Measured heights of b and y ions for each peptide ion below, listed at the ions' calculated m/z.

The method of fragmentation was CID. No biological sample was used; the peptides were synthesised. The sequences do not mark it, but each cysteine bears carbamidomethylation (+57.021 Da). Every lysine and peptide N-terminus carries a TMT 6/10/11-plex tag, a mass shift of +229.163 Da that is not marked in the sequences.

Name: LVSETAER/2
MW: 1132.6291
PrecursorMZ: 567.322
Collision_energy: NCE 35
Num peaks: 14
175.119 320 y1
304.162 40 y2
343.254 440 b1
375.199 40 y3
442.323 330 b2
476.246 879 y4
529.355 150 b3
605.289 50 y5
658.397 799 b4
692.321 410 y6
759.445 410 b5
791.389 779 y7
830.482 480 b6
959.525 999 b7

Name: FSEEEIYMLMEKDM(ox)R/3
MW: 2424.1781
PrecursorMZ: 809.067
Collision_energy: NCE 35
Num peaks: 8
322.154 20 y2
787.901 999 y10++
851.398 20 b5
964.482 20 b6
995.009 10 b12++
1052.523 310 b13++
1054.522 10 y6
1127.546 10 b7

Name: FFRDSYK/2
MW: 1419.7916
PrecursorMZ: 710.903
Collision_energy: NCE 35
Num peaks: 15
376.276 200 y1
377.239 100 b1
398.221 20 b4++
449.253 20 y5++
523.269 60 b6++
524.307 70 b2
539.339 90 y2
626.371 999 y3
680.408 509 b3
741.398 320 y4
795.435 619 b4
882.467 50 b5
897.499 30 y5
1044.568 70 y6
1045.530 140 b6

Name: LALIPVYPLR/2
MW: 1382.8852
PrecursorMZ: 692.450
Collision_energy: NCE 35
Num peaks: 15
343.254 230 b1
385.256 60 y3
414.291 350 b2
527.375 739 b3
548.319 40 y4
640.460 839 b4
647.388 20 y5
737.512 20 b5
744.440 999 y6
836.581 170 b6
857.524 320 y7
970.608 260 y8
999.644 160 b7
1041.646 470 y9
1209.781 40 b9

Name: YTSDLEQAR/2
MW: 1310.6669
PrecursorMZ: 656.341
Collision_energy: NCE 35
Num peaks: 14
374.215 140 y3
393.234 110 b1
494.281 50 b2
503.257 20 y4
581.313 50 b3
616.341 999 y5
696.340 949 b4
731.368 40 y6
809.424 180 b5
818.400 90 y7
919.448 270 y8
938.467 330 b6
1066.525 120 b7
1137.562 100 b8

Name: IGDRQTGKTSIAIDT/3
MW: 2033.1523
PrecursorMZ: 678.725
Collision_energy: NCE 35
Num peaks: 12
336.206 83 b4++
515.303 500 b3
539.321 416 y8++
657.898 999 b8++
751.938 167 b10++
760.436 666 y12++
799.462 167 b5
808.480 250 b11++
843.999 750 b12++
846.460 167 y14++
900.510 250 b6
957.531 83 b7

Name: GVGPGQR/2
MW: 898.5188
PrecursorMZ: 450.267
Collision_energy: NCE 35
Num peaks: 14
175.119 420 y1
229.130 50 y4++
257.640 20 y5++
287.192 190 b1
303.178 70 y2
360.199 30 y3
386.260 629 b2
443.282 999 b3
457.252 120 y4
514.273 380 y5
540.334 80 b4
597.356 549 b5
613.342 140 y6
725.414 799 b6

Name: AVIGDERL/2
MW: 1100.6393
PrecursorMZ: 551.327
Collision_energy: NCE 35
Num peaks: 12
288.203 80 y2
301.207 30 b1
400.276 60 b2
417.246 859 y3
485.780 70 b7++
513.360 60 b3
570.381 20 b4
589.294 10 y5
685.408 999 b5
702.378 30 y6
801.446 30 y7
814.451 50 b6